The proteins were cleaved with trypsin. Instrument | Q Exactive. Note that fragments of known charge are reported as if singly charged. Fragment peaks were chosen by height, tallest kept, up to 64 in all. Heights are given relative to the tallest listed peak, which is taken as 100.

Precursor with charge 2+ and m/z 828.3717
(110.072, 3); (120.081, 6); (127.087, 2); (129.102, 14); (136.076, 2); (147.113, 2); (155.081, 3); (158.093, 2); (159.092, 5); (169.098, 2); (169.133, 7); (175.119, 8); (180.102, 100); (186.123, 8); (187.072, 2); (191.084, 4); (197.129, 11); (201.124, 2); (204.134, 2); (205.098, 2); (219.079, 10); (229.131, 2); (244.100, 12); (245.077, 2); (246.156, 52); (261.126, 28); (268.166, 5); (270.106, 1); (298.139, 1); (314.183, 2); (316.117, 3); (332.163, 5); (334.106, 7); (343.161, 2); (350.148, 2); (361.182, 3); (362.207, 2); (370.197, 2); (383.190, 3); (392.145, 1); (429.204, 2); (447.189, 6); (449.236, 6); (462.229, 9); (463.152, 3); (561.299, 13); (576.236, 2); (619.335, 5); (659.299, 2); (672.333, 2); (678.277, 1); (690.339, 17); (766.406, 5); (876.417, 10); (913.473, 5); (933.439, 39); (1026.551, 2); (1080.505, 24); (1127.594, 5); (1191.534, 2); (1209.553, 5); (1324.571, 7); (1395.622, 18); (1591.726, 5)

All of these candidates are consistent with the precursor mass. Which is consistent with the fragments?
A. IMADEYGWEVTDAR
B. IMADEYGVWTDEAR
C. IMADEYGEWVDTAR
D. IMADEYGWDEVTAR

IMADEYGWEVTDAR, choice A. Matched b and y ions per candidate: 8 for A, 4 for B, 6 for C and 5 for D.

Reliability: secure
Peak identities:
y2 246.16
y8 933.44
y6 690.34
y5 561.30
y7 876.42
y4 462.23
y1 175.12
immonium W 159.09
y3 361.18
immonium Y 136.08
y6-H2O 672.33
y1-NH3 158.09
y2-NH3 229.13